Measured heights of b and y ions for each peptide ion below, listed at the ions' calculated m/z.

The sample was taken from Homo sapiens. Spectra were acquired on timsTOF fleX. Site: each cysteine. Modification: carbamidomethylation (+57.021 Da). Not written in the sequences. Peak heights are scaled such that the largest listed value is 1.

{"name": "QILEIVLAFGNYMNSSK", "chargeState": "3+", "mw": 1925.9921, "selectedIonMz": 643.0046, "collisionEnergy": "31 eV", "m_z": [234.1448,321.1768,435.2198,524.2318,566.2603,597.3607,696.4291,729.3236,809.5131,843.3665,843.4320,880.5502,900.3880,1047.4564,1118.4935,1231.5776], "rel_int": [0.76,0.72,0.91,0.68,0.58,0.81,1.00,0.23,0.50,0.12,0.28,0.09,0.37,0.55,0.36,0.87], "ion": ["y2+","y3+","y4+","y9++","y5+","b5+","b6+","y6+","b7+","y7+","y15++","b8+","y8+","y9+","y10+","y11+"]}

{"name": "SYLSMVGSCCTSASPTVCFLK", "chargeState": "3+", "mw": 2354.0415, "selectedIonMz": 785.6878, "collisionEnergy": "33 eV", "m_z": [251.1026,364.1867,451.2187,476.2520,555.2866,567.2960,582.2592,681.3276,765.8411,767.4120,837.8679,864.4648,887.4020,951.4968,952.9223,1022.5339,1109.5659,1246.4901,1491.5913], "rel_int": [0.41,0.38,0.53,0.52,0.26,0.57,0.39,0.17,0.18,0.46,0.53,1.00,0.51,0.24,0.44,0.33,0.19,0.42,0.33], "ion": ["b2+","b3+","b4+","y8++","y10++","y4+","b5+","b6+","y13++","y6+","y15++","y7+","y16++","y8+","y17++","y9+","y10+","b11+","b14+"]}

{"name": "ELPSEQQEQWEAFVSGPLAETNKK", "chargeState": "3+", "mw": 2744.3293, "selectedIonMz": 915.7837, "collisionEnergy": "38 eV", "m_z": [340.1867,479.2718,556.2613,681.3748,690.3781,838.9358,900.5149,957.5364,1044.5684,1095.5449,1160.0662,1203.5823,1252.1086], "rel_int": [0.75,0.10,0.70,0.66,0.78,0.89,0.11,0.66,0.46,0.94,0.64,1.00,0.57], "ion": ["b3+","y9++","b5+","y13++","y6+","y15++","y8+","y9+","y10+","y19++","y20++","y21++","y22++"]}

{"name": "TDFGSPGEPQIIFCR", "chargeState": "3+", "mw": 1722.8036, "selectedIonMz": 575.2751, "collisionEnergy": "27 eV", "m_z": [217.0819,298.1547,335.1496,418.7260,421.1718,467.2524,482.2180,508.2038,560.2844,595.3021,608.8108,662.2780,708.3862,754.3718,791.3206,836.4447,933.4975,1016.4319,1129.5160,1216.6143], "rel_int": [0.46,0.38,0.51,0.66,0.33,1.00,0.31,0.52,0.19,0.91,0.23,0.35,0.95,0.32,0.62,0.25,0.16,0.17,0.19,0.13], "ion": ["b2+","y4++","y2+","y6++","b4+","y7++","y3+","b5+","y9++","y4+","y10++","b7+","y5+","y13++","b8+","y6+","y7+","b10+","b11+","y10+"]}

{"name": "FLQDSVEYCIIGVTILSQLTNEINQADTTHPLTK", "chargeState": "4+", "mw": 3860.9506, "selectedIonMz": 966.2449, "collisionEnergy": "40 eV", "m_z": [458.2973,504.2453,591.2773,690.3457,734.3755,797.4516,819.3883,841.9208,898.4629,912.4785,962.4922,982.4517,1006.0082,1062.5502,1119.0923,1142.4823,1169.6161,1219.1503,1247.6610,1255.5664,1304.2030,1360.7451,1368.6504,1425.6719,1524.7402], "rel_int": [0.29,0.31,0.33,0.04,0.25,0.08,0.14,0.33,0.31,0.23,0.27,0.16,1.00,0.24,0.21,0.21,0.52,0.19,0.25,0.04,0.20,0.11,0.12,0.16,0.07], "ion": ["y4+","b4+","b5+","b6+","y13++","y7+","b7+","y15++","y16++","y8+","y17++","b8+","y18++","y19++","y20++","b9+","y21++","y22++","y23++","b10+","y24++","y25++","b11+","b12+","b13+"]}

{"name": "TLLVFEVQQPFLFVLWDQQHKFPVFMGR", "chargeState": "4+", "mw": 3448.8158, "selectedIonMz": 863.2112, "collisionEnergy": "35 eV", "m_z": [215.1390,328.2231,427.2915,491.2706,510.2493,574.3599,687.8586,703.4025,706.3705,745.3721,802.4709,838.4117,853.4389,894.9538,930.5295,944.4880,981.5339,1018.0222,1058.5881,1074.5642,1148.0984,1196.6248,1260.6541,1324.6833,1374.2175,1374.7100], "rel_int": [0.38,0.44,1.00,0.26,0.41,0.55,0.62,0.27,0.38,0.42,0.69,0.51,0.26,0.36,0.34,0.36,0.06,0.32,0.34,0.31,0.45,0.57,0.46,0.31,0.24,0.32], "ion": ["b2+","b3+","b4+","y8++","y4+","b5+","y11++","b6+","y6+","y12++","b7+","y13++","y7+","y14++","b8+","y15++","y8+","y16++","b9+","y17++","y18++","y19++","y20++","y21++","y22++","y11+"]}

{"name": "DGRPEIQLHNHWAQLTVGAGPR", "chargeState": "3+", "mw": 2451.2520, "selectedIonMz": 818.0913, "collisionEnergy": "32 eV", "m_z": [457.2518,580.7940,649.3234,770.4519,777.8817,796.3948,892.9688,898.4530,898.5105,909.4789,969.5476], "rel_int": [0.54,0.94,0.64,1.00,0.90,0.52,0.69,0.78,0.67,0.53,0.35], "ion": ["y5+","b10++","b11++","y8+","b13++","b7+","y16++","b15++","y9+","b8+","y10+"]}

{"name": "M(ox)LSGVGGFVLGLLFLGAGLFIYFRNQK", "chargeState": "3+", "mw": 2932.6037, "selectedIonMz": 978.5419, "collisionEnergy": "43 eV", "m_z": [261.1267,348.1588,389.2143,405.1802,484.7693,504.2487,545.3154,561.2701,614.8455,618.2916,643.3562,692.3839,707.3855,763.9276,765.3600,864.4284,950.5458,968.5312,977.5125,979.0565,1034.5339,1035.5986,1085.1328,1115.5996,1158.6670,1187.1777,1215.6885,1265.2227,1293.7334,1337.2494,1356.7423,1413.7638], "rel_int": [0.72,0.54,0.55,1.00,0.65,0.86,0.35,0.70,0.80,0.42,0.54,0.54,0.73,0.40,0.15,0.44,0.27,0.66,0.36,0.39,0.32,0.44,0.42,0.07,0.43,0.70,0.47,0.59,0.54,0.65,0.63,0.20], "ion": ["b2+","b3+","y3+","b4+","y7++","b5+","y4+","b6+","y9++","b7+","y10++","y5+","y12++","y13++","b8+","b9+","y16++","y7+","b10+","y17++","b11+","y18++","y19++","y8+","y20++","y21++","y22++","y23++","y24++","y25++","y11+","y12+"]}

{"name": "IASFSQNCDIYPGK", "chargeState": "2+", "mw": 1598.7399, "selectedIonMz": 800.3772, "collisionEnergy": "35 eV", "m_z": [204.1343,272.1605,301.1870,419.2289,464.2504,506.2609,634.3195,692.3614,748.3624,852.3920,966.4349,1023.4200,1094.4935,1136.5040,1181.5255,1299.5674,1328.5940,1415.6260], "rel_int": [0.34,0.12,1.00,0.11,0.35,0.07,0.19,0.17,0.25,0.14,0.20,0.12,0.20,0.28,0.29,0.44,0.11,0.07], "ion": ["y2+","b3+","y3+","b4+","y4+","b5+","b6+","y6+","b7+","y7+","y8+","b9+","y9+","b10+","y10+","b11+","y11+","y12+"]}

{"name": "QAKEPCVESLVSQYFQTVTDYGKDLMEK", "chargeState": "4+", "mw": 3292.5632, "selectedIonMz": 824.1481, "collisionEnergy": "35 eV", "m_z": [357.6656,407.1959,457.2405,471.7211,515.2371,571.7792,621.3134,714.3239,764.3716,810.3903,813.3923,837.9058,919.4375,942.4349,983.4668,983.4866,1026.9828,1029.4669,1076.5170,1098.5135,1098.5358,1142.5510,1176.5751,1241.6195], "rel_int": [0.38,0.57,0.32,0.41,0.54,0.58,0.86,0.27,0.47,0.60,0.47,0.47,0.62,1.00,0.62,0.50,0.53,0.49,0.48,0.30,0.27,0.32,0.27,0.09], "ion": ["b6++","y3+","b4+","b8++","b9++","b10++","b11++","b6+","y13++","b14++","b7+","y14++","y15++","b8+","y16++","y8+","y17++","b9+","y18++","y9+","b19++","b10+","y20++","b11+"]}

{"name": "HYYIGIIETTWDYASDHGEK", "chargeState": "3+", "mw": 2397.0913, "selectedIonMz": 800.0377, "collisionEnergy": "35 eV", "m_z": [301.1295,333.1768,464.1928,470.2358,495.2582,511.2147,545.7820,577.2769,585.2627,596.3058,604.2543,654.7782,672.2947,689.3455,705.3021,743.3318,747.3824,826.3654,860.4665,906.3952,907.4252,911.4182,967.9601,989.5091,1021.4221,1033.4681,1049.4918,1061.9789,1090.5568,1191.6045,1207.5015,1308.5491,1409.5968,1492.7107,1538.6394], "rel_int": [0.59,0.52,0.23,0.79,0.99,0.70,1.00,0.42,0.09,0.76,0.72,0.46,0.57,0.67,0.67,0.55,0.43,0.62,0.51,0.27,0.55,0.55,0.48,0.29,0.20,0.45,0.52,0.48,0.35,0.38,0.35,0.41,0.48,0.32,0.20], "ion": ["b2+","y3+","b3+","y4+","b8++","y9++","b9++","b4+","y5+","b10++","y10++","y11++","y6+","b11++","y12++","y7+","b6+","y14++","b7+","y8+","b15++","y16++","y17++","b8+","y9+","b17++","y18++","b18++","b9+","b10+","y10+","y11+","y12+","b12+","y13+"]}

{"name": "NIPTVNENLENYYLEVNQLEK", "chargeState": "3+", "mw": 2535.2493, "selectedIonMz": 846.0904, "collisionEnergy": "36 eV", "m_z": [228.1343,276.1554,365.7083,389.2395,426.2347,430.2296,486.7717,517.2980,525.3031,568.3033,631.3409,639.3461,649.8350,706.8564,730.4094,768.3887,771.3777,827.9198,859.4520,882.4316,884.9412,949.4625,972.5360,995.5156,1006.4840,1124.5582,1135.5994,1155.0685,1238.6012,1298.6627,1401.6644,1412.7056,1564.7278], "rel_int": [0.29,0.27,0.27,0.28,0.22,0.30,0.85,0.06,0.32,0.19,0.55,0.28,0.19,0.23,0.63,0.20,0.24,0.15,1.00,0.38,0.25,0.24,0.97,0.21,0.13,0.33,0.42,0.58,0.33,0.12,0.08,0.03,0.20], "ion": ["b2+","y2+","y6++","y3+","b4+","y7++","y8++","y4+","b5+","y9++","y5+","b6+","y10++","y11++","y6+","b7+","y12++","y13++","y7+","b8+","y14++","y15++","y8+","b9+","y16++","b10+","y9+","y19++","b11+","y10+","b12+","y11+","b13+"]}